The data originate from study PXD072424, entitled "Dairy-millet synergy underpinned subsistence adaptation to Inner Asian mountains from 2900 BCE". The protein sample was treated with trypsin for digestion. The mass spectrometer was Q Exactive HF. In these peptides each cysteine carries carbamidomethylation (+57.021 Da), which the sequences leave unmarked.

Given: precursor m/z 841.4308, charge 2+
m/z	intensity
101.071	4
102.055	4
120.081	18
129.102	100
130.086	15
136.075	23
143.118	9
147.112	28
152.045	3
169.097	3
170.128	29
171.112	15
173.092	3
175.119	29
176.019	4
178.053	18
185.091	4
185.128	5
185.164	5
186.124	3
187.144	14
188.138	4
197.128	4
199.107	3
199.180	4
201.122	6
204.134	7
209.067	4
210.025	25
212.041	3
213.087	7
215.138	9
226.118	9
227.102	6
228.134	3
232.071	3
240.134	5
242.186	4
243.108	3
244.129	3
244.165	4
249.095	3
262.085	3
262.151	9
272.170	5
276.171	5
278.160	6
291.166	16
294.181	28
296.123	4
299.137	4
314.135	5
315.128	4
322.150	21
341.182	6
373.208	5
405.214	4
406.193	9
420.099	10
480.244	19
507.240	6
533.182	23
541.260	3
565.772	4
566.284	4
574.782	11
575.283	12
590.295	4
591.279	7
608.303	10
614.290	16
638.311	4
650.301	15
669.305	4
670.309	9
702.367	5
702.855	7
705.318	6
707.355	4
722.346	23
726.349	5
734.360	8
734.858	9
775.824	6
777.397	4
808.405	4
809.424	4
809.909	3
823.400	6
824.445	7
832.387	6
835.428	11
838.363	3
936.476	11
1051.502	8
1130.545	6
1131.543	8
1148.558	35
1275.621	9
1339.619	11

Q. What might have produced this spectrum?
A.
* TLKPM[Oxidation]TWTSLTN[Deamidated]SGK (confidence 98%)

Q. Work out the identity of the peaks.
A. y(1)-H2O at 129.102 | y(1) at 147.112 | y(3) at 291.166 | y(1)-NH3 at 130.086 | a(2) at 187.144 | y(12) at 1339.619 | y(12)-CH4SO at 1275.621 | b(2) at 215.138 | y(12)(2+) at 670.309 | y(4) at 406.193 | y(13)(2+) isotope at 734.858 | y(13)(2+) at 734.360 | y(2) at 204.134 | y(5) at 507.240 | y(8) at 808.405 | prec-CH4SO(2+) at 809.424 | y(12)-CH4SO(2+) at 638.311 | y(7) at 707.355 | b(2)-H2O at 197.128 | y(2)-H2O at 186.124

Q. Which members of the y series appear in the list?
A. y1, y2, y3, y4, y5, y7, y8, y12 and y13.

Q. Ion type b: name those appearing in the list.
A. b2.